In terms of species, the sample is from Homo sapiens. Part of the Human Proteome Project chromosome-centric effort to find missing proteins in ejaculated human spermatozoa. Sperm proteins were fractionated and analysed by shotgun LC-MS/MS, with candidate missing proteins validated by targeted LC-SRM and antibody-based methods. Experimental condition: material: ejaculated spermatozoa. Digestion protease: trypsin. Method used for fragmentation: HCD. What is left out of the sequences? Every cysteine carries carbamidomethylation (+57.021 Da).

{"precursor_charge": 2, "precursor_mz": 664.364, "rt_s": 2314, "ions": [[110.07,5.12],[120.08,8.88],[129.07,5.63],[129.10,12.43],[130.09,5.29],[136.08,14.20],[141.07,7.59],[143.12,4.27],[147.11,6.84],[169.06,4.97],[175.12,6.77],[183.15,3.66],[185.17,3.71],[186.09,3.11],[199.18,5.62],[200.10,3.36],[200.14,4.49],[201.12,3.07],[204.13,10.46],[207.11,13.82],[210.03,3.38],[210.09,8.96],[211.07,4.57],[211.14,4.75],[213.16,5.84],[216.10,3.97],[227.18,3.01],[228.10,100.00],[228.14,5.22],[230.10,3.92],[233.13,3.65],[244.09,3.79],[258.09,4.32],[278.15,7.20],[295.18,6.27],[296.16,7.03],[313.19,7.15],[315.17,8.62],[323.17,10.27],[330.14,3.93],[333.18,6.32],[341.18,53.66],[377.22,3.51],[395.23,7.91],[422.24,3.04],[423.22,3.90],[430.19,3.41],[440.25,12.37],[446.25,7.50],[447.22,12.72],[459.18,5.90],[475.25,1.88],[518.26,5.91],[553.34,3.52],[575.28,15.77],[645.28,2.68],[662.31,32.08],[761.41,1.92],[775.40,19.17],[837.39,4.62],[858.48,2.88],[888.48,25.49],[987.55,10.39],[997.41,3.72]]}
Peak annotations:
- b2, 228.10
- b3, 341.18
- y7, 662.31
- y9, 888.48
- y8, 775.40
- y6, 575.28
- y4, 447.22
- y1-H2O, 129.10
- b4, 440.25
- y2, 204.13
- y10, 987.55
- b3-H2O, 323.17
- b2-H2O, 210.09
- y3-H2O, 315.17
- a3, 313.19
- y1, 147.11
- y3, 333.18
- y5, 518.26
- internal-LV, 213.16
- internal-GA, 129.07
- internal-LL-CO, 199.18
- y1-NH3, 130.09
- internal-NL, 228.14
- b2-NH3, 211.07
- internal-NL-CO, 200.14
- internal-SGA, 216.10
- internal-SGAN, 330.14
- b4-NH3, 423.22
- internal-NE, 244.09
- internal-LV-CO, 185.17
- b5, 553.34
- y4-NH3, 430.19
- a2, 200.10
- internal-AN, 186.09
- internal-LS, 201.12
- b4-H2O, 422.24
- internal-LL, 227.18
- y7-NH3, 645.28
Top candidate: [Acetyl]-ANLVLLSGANEGK (prob. 99%)
Modifications: acetylation on the N-terminus
Calculated monoisotopic mass: 1326.7143 Da
Matched intensity: 75%
Protein match: Nardilysin (NRDC, O43847)
Location: 607-619
Protein's organism: Homo sapiens
Neutral mass: 1326.713 Da
Residues whose order the peaks leave open: A1-N2